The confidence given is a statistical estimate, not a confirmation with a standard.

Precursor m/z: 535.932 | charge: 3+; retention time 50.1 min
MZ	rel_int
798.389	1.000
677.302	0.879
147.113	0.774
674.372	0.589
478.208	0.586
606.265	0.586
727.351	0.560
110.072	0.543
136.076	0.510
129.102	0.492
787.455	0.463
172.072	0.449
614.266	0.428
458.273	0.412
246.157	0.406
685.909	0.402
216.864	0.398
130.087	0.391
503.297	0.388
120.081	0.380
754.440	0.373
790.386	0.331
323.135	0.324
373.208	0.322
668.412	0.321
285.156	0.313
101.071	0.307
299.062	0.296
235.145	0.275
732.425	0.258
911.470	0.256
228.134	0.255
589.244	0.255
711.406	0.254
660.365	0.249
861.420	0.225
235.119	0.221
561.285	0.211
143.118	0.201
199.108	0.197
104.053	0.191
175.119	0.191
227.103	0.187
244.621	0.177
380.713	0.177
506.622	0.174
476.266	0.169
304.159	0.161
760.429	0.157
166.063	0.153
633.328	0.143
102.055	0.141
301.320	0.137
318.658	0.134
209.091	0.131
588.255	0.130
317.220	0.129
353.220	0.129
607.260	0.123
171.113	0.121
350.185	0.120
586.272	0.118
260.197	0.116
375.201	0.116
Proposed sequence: EPNPGHLAIAQCEAR
Conf.: near certain
Modifications: none; Elemental formula: C67H108N22O22S; Theoretical neutral mass: 1604.7729 Da; Explained intensity: 40%; Protein match: NAD-dependent protein deacylase sirtuin-5, mitochondrial (Sirt5, Q8K2C6); Location: 113-127; Taxon: Mus musculus; Measured neutral mass: 1604.774 Da
Assignments:
  175.119 y1 +R
  246.157 y2 +A
  375.201 y3 +E
  478.208 y4 +C
  606.265 y5 +Q
  677.302 y6 +A
  790.386 y7 +I
  861.420 y8 +A
  633.328 y12++
  227.103 b2 +EP
  588.255 y5-H2O
  589.244 y5-NH3
  209.091 b2-H2O
  323.135 b3-H2O
  614.266 b6-H2O
  727.351 b7-H2O
  798.389 b8-H2O
  911.470 b9-H2O
  102.055 a1
  199.108 a2
  101.071 immonium Q
  110.072 immonium H

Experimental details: Taxon: Mus musculus. Sample details: strain: C57BL/10J; extract: SDS lysate, MED FASP LysC and trypsin digest. For digestion, trypsin was used. The mass spectrometer used was Q Exactive HF, with HCD as the fragmentation method.